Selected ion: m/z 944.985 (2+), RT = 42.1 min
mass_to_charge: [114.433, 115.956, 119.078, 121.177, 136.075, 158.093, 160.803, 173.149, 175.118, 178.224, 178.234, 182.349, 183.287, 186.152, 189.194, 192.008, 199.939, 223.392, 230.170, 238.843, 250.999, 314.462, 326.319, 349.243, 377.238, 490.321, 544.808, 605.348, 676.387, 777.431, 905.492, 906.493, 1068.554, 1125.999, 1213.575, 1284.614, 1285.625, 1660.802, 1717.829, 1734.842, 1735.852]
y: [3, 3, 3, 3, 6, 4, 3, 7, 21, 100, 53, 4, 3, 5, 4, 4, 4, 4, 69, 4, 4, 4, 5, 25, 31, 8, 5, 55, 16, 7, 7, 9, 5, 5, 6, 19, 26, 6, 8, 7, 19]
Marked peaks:
ion	m/z
y1	175.12
y12	1213.58
y13	1284.61
b1	377.24
b2	490.32
b3	605.35
b4	676.39
b5	777.43
b6	905.49
b7	1068.55
y1-NH3	158.09
a1	349.24
imm(Y)	136.08
whole tag	230.17
y13 isotope	1285.63
Candidate: [+229.1629]-FLDATQYSAAGSSSVR
How sure: 99%
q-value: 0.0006
Protein's organism: Rattus norvegicus
Precursor neutral mass: 1887.955 Da

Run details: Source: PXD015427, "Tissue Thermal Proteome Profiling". The sample analysed here came from Rattus norvegicus. The enzyme used for digestion was trypsin. The measurements used Q Exactive as the mass spectrometer and HCD for fragmentation.